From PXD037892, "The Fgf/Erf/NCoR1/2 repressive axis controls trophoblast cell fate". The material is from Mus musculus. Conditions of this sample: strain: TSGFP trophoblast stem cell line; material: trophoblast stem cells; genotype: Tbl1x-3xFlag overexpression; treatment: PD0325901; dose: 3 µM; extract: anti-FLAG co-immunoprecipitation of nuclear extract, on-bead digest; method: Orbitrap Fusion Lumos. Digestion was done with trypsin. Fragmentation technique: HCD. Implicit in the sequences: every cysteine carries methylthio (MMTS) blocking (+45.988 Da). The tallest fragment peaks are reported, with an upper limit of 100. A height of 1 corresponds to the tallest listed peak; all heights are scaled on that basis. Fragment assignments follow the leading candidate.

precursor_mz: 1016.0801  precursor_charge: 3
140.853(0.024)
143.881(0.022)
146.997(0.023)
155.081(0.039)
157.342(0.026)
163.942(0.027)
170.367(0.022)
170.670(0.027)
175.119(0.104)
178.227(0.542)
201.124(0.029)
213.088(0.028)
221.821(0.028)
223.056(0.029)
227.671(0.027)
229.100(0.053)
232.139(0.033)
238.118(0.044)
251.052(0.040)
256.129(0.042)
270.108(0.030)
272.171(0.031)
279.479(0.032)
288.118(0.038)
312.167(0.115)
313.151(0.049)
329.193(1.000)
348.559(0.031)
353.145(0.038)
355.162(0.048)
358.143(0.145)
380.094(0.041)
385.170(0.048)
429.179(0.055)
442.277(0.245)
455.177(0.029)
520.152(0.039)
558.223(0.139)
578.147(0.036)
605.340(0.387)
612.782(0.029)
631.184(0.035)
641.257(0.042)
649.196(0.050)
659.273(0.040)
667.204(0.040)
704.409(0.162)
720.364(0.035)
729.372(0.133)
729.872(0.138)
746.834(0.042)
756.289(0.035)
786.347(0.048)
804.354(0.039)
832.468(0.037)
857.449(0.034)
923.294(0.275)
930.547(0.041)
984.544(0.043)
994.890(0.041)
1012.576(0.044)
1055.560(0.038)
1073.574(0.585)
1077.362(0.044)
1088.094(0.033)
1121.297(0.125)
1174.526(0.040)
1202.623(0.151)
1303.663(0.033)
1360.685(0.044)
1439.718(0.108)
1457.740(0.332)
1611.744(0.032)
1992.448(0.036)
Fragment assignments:
- y1, 175.119
- y2, 232.139
- y3, 329.193
- y4, 442.277
- y5, 605.340
- y6, 704.409
- y7, 832.468
- y10, 1073.574
- y11, 1202.623
- y12, 1303.663
- y13, 1360.685
- y14, 1457.740
- y14++, 729.372
- b2, 251.052
- b3, 380.094
- b6, 667.204
- y3-NH3, 312.167
- y10-H2O, 1055.560
- y14-H2O, 1439.718
- y14-H2O++, 720.364
- b5-H2O, 520.152
- b6-H2O, 649.196
- b10-H2O, 1077.362
- a2, 223.056
- int. PG, 155.081
- int. DP, 213.088
- int. PM, 229.100
- int. PGT-H2O, 238.118
- int. PGT, 256.129
- int. DPG, 270.108
- int. ETG, 288.118
- int. PSQ, 313.151
- int. EPM, 358.143
- int. TGEP, 385.170
- int. PMEA, 429.179
- int. PMEAE, 558.223
- int. PMEAET, 659.273
- y14++ isotope, 729.872
Shortlist:
1. TCETGEPMEAETCDPGTEGPSQVYLPGR [secure]
Mods: only the fixed ones | Molecular formula: C123H192N32O48S5 | Monoisotopic mass: 3045.2170 Da | Error: +0.5 ppm | Matched intensity: 70% | Bonds covered: 15 of 27 | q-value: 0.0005 | Taxon: Mus musculus | Order not shown by the fragments: T1-C2, T4-E6, P7-D14, G19-S21